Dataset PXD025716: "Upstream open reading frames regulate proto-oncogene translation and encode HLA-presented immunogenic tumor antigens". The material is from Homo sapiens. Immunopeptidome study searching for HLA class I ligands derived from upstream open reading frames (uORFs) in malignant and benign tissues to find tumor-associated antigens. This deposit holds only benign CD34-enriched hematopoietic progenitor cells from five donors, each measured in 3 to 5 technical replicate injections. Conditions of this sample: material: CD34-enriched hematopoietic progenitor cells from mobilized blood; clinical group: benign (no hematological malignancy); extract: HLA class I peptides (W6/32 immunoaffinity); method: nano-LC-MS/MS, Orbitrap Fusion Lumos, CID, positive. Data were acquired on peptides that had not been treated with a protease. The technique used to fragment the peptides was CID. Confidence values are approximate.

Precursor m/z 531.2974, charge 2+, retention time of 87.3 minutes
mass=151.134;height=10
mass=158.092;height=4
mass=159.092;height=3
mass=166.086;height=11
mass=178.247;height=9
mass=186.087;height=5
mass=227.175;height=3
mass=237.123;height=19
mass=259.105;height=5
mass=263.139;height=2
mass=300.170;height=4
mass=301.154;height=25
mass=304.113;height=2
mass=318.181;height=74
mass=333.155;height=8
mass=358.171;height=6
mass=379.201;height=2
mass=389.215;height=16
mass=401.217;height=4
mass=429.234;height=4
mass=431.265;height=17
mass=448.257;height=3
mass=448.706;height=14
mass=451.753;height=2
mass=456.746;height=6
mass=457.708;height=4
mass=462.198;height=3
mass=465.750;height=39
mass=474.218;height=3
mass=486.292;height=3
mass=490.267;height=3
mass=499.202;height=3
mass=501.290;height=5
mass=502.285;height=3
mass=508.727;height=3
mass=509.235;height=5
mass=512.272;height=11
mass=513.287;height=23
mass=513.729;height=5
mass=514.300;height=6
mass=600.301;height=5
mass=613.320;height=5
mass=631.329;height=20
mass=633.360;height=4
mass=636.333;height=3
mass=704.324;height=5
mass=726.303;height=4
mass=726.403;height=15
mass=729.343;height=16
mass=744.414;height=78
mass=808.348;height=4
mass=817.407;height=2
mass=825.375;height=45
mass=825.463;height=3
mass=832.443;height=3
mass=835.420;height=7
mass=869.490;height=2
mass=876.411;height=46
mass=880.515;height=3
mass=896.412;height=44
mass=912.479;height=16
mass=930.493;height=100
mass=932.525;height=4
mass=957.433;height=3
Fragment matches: y2 318.181, y3 431.265, y5 633.360, y7 835.420, b2 227.175, b4 429.234, b6 631.329, b7 744.414, b8 930.493, y2-H2O 300.170, y4-H2O 514.300, y7-H2O 817.407, b5-H2O 512.272, b6-H2O 613.320, b7-H2O 726.403, b8-H2O 912.479, SDT internal 304.113, TLW internal 401.217, imm. W 159.092
Leading candidate: ILSDTTLWL
P(correct): 0.99
Other candidates: nothing close
Mods: none
Formula: C50H80N10O15
Theoretical neutral mass: 1060.5805 Da
Precursor error: -0.2 ppm
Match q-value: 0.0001